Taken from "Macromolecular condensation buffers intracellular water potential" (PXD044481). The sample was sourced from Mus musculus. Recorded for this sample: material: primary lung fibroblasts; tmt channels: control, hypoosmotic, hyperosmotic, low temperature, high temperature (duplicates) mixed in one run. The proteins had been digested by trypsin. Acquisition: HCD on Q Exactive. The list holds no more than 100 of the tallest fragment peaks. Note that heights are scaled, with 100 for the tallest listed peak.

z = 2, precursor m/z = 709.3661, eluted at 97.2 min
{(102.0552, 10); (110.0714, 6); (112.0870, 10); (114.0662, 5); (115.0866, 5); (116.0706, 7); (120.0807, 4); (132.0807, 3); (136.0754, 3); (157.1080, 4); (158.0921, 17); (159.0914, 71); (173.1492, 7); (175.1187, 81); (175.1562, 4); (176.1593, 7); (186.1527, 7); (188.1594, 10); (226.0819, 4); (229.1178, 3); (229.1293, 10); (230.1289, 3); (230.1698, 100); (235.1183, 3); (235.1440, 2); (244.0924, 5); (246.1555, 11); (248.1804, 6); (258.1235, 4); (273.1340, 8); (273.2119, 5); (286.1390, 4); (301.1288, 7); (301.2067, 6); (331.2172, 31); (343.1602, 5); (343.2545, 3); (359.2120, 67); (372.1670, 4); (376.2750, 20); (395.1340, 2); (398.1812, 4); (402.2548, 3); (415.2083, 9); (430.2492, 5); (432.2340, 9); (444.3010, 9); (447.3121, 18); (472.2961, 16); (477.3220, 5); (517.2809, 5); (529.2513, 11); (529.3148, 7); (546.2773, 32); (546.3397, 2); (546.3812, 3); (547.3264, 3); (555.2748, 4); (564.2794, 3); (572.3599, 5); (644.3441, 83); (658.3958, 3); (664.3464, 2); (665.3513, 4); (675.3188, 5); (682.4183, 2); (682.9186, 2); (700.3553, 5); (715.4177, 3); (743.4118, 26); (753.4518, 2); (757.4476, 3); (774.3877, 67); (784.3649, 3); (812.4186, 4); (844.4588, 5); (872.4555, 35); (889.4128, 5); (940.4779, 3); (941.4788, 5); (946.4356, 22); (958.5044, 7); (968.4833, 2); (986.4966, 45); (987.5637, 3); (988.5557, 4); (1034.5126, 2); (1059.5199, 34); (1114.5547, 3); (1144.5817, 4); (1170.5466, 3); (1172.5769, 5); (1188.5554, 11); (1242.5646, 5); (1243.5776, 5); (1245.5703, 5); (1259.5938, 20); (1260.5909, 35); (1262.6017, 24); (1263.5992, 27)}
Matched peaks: 175.1187 y1 +R, 246.1555 y2 +A, 432.2340 y3 +W, 546.2773 y4 +N, 675.3188 y5 +E, 774.3877 y6 +V, 889.4128 y7 +D, 946.4356 y8 +G, 1059.5199 y9 +I, 359.2120 b1 +[TMT6plex]-E, 472.2961 b2 +I, 529.3148 b3 +G, 644.3441 b4 +D, 743.4118 b5 +V, 872.4555 b6 +E, 986.4966 b7 +N, 1172.5769 b8 +W, 157.1080 y1-18, 158.0921 y1-17, 229.1293 y2-17, 415.2083 y3-17, 529.2513 y4-17, 968.4833 b7-18, 331.2172 a1, 444.3010 a2, 715.4177 a5, 844.4588 a6, 958.5044 a7, 1144.5817 a8, 700.3553 precursor-18^2+, 226.0819 EN-18 internal, 229.1178 VE internal, 230.1289 WA-28 internal, 244.0924 EN internal, 258.1235 WA internal, 273.1340 NW-28 internal, 286.1390 IGD internal, 301.1288 NW internal, 343.1602 VEN internal, 372.1670 NWA internal, 102.0552 imm. E, 112.0870 imm. R-17, 159.0914 imm. W, 230.1698 cleaved tag
Candidate: [TMT6plex]-EIGDVENWAR
P(correct): 99%
Elemental formula: C59[13C]4H97N16[15N]O20
Calculated monoisotopic mass: 1416.7200 Da
Mass error: -1.7 ppm
Intensity explained: 72%
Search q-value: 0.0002
Protein match: Biogenesis of lysosome-related organelles complex 1 subunit 1 (Bloc1s1, O55102)
Neutral mass: 1416.718 Da
Order not shown by the fragments: none